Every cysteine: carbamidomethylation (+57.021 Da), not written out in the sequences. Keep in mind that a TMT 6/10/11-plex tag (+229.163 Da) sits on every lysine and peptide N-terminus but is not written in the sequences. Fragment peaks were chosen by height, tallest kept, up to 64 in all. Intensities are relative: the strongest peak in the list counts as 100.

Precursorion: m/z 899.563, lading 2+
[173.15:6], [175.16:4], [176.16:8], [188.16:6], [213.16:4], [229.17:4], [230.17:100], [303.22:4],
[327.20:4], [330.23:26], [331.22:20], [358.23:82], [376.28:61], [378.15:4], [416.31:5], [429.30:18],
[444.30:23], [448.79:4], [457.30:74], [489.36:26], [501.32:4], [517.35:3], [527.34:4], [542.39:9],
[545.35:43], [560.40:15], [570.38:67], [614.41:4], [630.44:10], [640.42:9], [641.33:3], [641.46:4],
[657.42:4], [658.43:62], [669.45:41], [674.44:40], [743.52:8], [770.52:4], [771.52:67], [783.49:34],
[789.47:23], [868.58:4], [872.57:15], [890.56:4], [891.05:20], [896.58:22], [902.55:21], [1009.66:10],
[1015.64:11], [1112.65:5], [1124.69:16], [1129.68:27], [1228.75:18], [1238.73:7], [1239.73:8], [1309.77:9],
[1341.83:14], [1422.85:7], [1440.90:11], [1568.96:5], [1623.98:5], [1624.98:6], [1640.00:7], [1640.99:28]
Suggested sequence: QVLVNLLDNAIK
P(correct): 99%
Modifications: only the fixed ones
Chemical formula: C76[13C]8H146N18[15N]2O22
Calculated mass: 1797.1130 Da
Backbone bonds with an ion: 11 of 11
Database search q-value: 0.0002
Protein: Adaptive-response sensory kinase SasA (sasA, Q06904)
Location: 278-289
Order not fixed by the main ion series: none
Peak identities:
[173.15:6] [?], [175.16:4] [?], [176.16:8] [?], [188.16:6] [?], [213.16:4] [internal VL], [229.17:4] [?], [230.17:100] [whole tag], [303.22:4] [?],
[327.20:4] [internal LVN], [330.23:26] [a1], [331.22:20] [?], [358.23:82] [b1], [376.28:61] [y1], [378.15:4] [?], [416.31:5] [?], [429.30:18] [a2],
[444.30:23] [?], [448.79:4] [?], [457.30:74] [b2], [489.36:26] [y2], [501.32:4] [?], [517.35:3] [?], [527.34:4] [?], [542.39:9] [a3],
[545.35:43] [?], [560.40:15] [y3], [570.38:67] [b3], [614.41:4] [?], [630.44:10] [?], [640.42:9] [?], [641.33:3] [?], [641.46:4] [a4],
[657.42:4] [y4-NH3], [658.43:62] [?], [669.45:41] [b4], [674.44:40] [y4], [743.52:8] [?], [770.52:4] [?], [771.52:67] [?], [783.49:34] [b5],
[789.47:23] [y5], [868.58:4] [a6], [872.57:15] [?], [890.56:4] [p-H2O^2], [891.05:20] [p-NH3^2], [896.58:22] [b6], [902.55:21] [y6], [1009.66:10] [b7],
[1015.64:11] [y7], [1112.65:5] [y8-NH3], [1124.69:16] [b8], [1129.68:27] [y8], [1228.75:18] [y9], [1238.73:7] [b9], [1239.73:8] [b9 isotope], [1309.77:9] [b10],
[1341.83:14] [y10], [1422.85:7] [b11], [1440.90:11] [y11], [1568.96:5] [?], [1623.98:5] [?], [1624.98:6] [?], [1640.00:7] [?], [1640.99:28] [?]

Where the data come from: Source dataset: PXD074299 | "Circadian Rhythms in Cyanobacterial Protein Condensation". Taxon: Synechococcus elongatus PCC 7942 = FACHB-805. Experimental condition: strain: PCC 7942; time: dusk; extract: insoluble pellet fraction. The peptides result from digestion with trypsin. Instrument used: Orbitrap Fusion Lumos. Fragmentation used: HCD.